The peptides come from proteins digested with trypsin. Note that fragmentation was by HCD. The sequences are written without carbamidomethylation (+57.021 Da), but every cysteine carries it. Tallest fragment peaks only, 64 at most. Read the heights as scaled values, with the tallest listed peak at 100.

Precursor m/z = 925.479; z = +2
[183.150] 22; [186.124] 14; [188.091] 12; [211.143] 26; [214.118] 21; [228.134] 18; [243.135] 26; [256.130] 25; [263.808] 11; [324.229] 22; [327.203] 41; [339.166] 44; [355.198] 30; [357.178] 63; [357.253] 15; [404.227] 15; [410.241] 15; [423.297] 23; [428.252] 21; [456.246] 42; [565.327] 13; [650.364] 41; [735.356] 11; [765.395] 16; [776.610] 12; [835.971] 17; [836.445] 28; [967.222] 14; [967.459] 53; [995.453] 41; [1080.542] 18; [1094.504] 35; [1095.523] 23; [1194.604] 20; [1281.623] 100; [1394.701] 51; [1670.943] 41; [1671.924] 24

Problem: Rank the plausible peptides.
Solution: EINVISNIMADFVQTR (99%)

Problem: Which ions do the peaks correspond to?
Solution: 186.124 int(NV-CO); 214.118 int(NV); 228.134 int(IN); 243.135 b2; 327.203 int(INV); 339.166 b3-H2O; 357.178 b3; 404.227 y3; 428.252 a4; 456.246 b4; 650.364 y5; 765.395 y6; 967.459 y8; 1080.542 y9; 1194.604 y10; 1281.623 y11; 1394.701 y12

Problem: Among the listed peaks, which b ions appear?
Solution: b2, b3 and b4.

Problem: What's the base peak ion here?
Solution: m/z 1281.623 is assigned as y11, that is, the last 11 residues (SNIMADFVQTR), charge 1+.

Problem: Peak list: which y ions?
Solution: y3, y5, y6, y8, y9, y10, y11 and y12.

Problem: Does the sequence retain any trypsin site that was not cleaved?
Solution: It has none.